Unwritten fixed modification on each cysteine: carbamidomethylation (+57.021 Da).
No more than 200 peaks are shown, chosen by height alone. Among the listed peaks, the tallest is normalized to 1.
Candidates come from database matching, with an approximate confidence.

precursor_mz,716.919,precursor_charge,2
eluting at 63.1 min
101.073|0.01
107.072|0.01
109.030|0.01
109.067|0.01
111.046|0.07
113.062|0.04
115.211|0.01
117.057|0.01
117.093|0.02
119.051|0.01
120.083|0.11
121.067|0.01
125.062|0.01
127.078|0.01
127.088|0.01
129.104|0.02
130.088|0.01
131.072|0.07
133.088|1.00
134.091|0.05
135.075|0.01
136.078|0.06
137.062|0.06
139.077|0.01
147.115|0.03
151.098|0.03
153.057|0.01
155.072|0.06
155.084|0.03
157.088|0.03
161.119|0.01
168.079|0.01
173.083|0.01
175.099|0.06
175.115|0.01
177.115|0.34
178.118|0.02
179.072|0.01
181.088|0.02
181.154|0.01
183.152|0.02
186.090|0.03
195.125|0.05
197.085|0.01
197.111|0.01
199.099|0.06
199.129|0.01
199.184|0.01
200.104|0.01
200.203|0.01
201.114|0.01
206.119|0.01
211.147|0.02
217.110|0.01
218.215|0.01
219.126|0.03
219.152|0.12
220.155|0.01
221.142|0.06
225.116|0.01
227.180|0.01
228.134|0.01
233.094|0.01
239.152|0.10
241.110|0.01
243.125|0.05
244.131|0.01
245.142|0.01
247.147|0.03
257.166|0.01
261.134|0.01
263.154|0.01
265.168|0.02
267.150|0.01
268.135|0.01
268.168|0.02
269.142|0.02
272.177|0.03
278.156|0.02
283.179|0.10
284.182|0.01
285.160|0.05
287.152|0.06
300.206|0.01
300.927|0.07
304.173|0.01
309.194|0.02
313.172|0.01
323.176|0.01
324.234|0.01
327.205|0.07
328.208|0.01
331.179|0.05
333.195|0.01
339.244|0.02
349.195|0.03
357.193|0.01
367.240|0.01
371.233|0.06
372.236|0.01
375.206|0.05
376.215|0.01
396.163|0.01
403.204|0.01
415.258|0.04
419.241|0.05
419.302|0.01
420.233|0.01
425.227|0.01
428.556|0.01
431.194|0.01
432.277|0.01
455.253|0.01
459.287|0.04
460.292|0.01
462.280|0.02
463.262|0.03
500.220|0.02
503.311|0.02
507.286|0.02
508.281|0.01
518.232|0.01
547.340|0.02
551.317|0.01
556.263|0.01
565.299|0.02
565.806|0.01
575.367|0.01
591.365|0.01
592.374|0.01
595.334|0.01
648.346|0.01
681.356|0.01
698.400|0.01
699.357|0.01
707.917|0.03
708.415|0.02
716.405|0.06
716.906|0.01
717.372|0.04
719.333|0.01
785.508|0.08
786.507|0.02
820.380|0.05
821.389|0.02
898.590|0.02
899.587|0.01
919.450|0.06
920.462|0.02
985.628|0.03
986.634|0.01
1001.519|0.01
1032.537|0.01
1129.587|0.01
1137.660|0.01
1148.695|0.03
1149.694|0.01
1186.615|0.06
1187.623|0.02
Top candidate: QGVYSLPLILAMK 0.90
Modifications: none; Calculated mass: 1431.8160 Da; Matched intensity: 12%; Bond coverage: 10 of 12; Protein: Polyprenyl synthetase family protein (RAK27_00710, A0AAW9JWU0); Location: 240-252; Protein's organism: Carnobacterium maltaromaticum; Observed mass: 1431.823 Da; Residues the ladder does not order: Q1-G2, P7-L8
Annotated peaks: 101.073 a1 | 129.104 y1-H2O | 130.088 y1-NH3 | 136.078 immonium Y | 147.115 y1 | 168.079 b2-H2O | 186.090 b2 | 257.166 a3 | 261.134 y2-NH3 | 267.150 b3-H2O | 268.135 b3-NH3 | 278.156 y2 | 285.160 b3 | 349.195 y3 | 431.194 b4-NH3 | 462.280 y4 | 518.232 b5-NH3 | 575.367 y5 | 648.346 b6 | 707.917 prec-H2O(2+) | 708.415 prec-H2O(2+)+i | 785.508 y7 | 786.507 y7+i | 898.590 y8 | 899.587 y8+i | 985.628 y9 | 986.634 y9+i | 1148.695 y10 | 1149.694 y10+i

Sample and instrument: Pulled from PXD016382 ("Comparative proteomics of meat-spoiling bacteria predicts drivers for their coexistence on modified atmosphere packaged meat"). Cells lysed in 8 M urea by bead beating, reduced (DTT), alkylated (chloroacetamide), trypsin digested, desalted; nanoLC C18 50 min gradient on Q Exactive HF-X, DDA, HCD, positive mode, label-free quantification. Experimental condition: material: bacterial cells; medium: meat simulation medium; time: exponential growth phase. Digestion was done with trypsin. Fragment spectra were generated by HCD and measured on Q Exactive HF-X.